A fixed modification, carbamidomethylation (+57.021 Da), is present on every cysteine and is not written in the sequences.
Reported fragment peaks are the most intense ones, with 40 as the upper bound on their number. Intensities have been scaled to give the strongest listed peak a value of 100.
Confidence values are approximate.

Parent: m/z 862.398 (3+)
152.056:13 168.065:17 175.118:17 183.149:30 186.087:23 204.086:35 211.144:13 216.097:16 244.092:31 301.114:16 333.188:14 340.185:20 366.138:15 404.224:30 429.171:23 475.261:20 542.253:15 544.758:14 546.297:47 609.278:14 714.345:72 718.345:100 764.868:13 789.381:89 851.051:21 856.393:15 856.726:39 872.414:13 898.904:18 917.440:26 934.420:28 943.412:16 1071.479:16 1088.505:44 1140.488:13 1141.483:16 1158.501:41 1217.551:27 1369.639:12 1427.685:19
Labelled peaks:
- y1 +R, 175.12
- y3 +SA, 333.19
- y4 +A, 404.22
- y5 +A, 475.26
- y6 +A, 546.30
- y8 +GD, 718.35
- y9 +A, 789.38
- y10 +Q, 917.44
- y12 +GN, 1088.51
- y12^2, 544.76
- y13 +E, 1217.55
- y13^2, 609.28
- y15 +PI, 1427.69
- y15^2, 714.35
- y16^2 +T, 764.87
- y18^2 +TN, 872.41
- b2 +NE, 244.09
- b3 +G, 301.11
- b4 +Q, 429.17
- b5 +L, 542.25
- b9, 943.41
- b11 +NT, 1158.50
- y12-NH3, 1071.48
- b11-H2O, 1140.49
- b11-NH3, 1141.48
- a2, 216.10
- parent-H2O^3, 856.39
- parent-NH3^3, 856.73
- internal PI-CO, 183.15
- internal GQ, 186.09
- internal PI, 211.14
- internal PIE, 340.19
Interpretation: NEGQLNGETNTPIEGNQAGDAAASAR, 99%
Modified residues: none
Monoisotopic mass: 2584.1750 Da
Cleavages seen: 18 of 25
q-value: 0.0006
Precursor neutral mass: 2584.172 Da

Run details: Proteins digested either in solution (ISD) or by protein aggregation capture (PAC); optional plasma pretreatments coded SMSC and RPR; LC-MS/MS proteomics. Enzyme: trypsin. Note that fragmentation was by HCD.